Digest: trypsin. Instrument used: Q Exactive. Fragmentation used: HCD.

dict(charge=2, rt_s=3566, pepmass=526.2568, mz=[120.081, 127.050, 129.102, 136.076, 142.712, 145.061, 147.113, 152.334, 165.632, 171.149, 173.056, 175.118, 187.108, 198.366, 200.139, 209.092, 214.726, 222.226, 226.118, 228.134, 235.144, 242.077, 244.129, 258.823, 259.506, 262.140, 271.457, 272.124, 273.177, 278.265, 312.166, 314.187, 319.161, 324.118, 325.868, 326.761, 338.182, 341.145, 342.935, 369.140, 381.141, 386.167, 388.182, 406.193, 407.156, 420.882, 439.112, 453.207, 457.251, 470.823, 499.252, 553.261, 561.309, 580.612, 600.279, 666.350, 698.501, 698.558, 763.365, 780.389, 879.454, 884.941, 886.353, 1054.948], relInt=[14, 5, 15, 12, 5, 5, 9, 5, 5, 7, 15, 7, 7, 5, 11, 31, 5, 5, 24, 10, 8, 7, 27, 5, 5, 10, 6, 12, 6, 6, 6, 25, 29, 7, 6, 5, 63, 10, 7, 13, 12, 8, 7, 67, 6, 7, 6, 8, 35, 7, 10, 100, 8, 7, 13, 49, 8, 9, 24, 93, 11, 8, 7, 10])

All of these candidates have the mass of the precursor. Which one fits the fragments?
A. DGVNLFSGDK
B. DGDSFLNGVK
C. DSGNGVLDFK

Answer: A

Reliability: confident
Fragment assignments:
mz,ion
120.081,immonium F
129.102,y1-H2O
145.061,a2
147.113,y1
173.056,b2
200.139,internal NL-CO
228.134,internal NL
244.129,a3
262.140,y2
272.124,b3
319.161,y3
369.140,b4-NH3
386.167,b4
388.182,y4-H2O
406.193,y4
407.156,internal FSGD
499.252,b5
553.261,y5
666.350,y6
763.365,y7-NH3
780.389,y7
879.454,y8